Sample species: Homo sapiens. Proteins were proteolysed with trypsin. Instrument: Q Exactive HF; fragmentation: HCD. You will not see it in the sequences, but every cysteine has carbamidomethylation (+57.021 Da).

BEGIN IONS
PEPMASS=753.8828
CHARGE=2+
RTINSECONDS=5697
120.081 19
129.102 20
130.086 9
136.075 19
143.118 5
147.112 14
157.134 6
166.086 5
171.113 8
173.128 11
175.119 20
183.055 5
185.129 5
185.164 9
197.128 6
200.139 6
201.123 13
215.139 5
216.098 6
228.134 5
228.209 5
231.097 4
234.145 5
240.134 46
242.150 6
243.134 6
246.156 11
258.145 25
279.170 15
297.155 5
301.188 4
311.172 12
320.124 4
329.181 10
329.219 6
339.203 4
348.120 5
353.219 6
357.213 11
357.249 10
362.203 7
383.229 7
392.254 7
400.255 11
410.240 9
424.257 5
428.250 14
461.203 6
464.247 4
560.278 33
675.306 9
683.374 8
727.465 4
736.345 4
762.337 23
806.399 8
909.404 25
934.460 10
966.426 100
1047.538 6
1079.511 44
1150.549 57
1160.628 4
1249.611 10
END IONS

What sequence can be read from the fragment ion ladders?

The precursor is at m/z 753.8828, its charge is 2+, and its neutral mass is 1505.751 Da.

y series, C-terminal residue first, counted from water plus a proton (19.018):
y1 175.119: +156.101 = R
y2 246.156: +71.037 = A
y? 560.278: +314.122 = a mass that would fit Q + W
y? 675.306: +115.028 = D
y? 762.337: +87.031 = S
y? 909.404: +147.067 = F
y? 966.426: +57.022 = G
y? 1079.511: +113.085 = L/I
y? 1150.549: +71.038 = A
y? 1249.611: +99.062 = V
Last y ion to whole peptide (MH+): 257.15 = a mass that would fit E + K, or R + T

Reading the b ions from the N-terminus, with a proton (1.007) as the start:
b? 258.145: +257.138 = a mass that would fit E + K, or R + T
b? 357.213: +99.068 = V
b? 428.250: +71.037 = A

So far the sequence reads [257.138]VALGFSD[314.122]AR, with masses in place of the unread parts. Leu and Ile weigh the same, so both are written L.

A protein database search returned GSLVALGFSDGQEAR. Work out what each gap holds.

The gap of 257.138 is GSL, calculated 257.138.
The gap of 314.122 is GQE, calculated 314.123.
Peptide mass: 1505.747 Da (calculated).

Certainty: 99%
Assignments: {"120.081": "Imm-F", "143.118": "internal VA-CO", "157.134": "internal AL-CO", "171.113": "internal VA", "173.128": "internal SL-CO", "175.119": "y1", "185.129": "internal AL", "201.123": "internal SL", "240.134": "b3-H2O", "242.150": "internal ALG", "246.156": "y2", "258.145": "b3", "329.219": "a4", "339.203": "b4-H2O", "357.213": "b4", "400.255": "a5", "410.240": "b5-H2O", "428.250": "b5", "560.278": "y5", "675.306": "y6", "762.337": "y7", "909.404": "y8", "966.426": "y9", "1079.511": "y10", "1150.549": "y11", "1249.611": "y12"}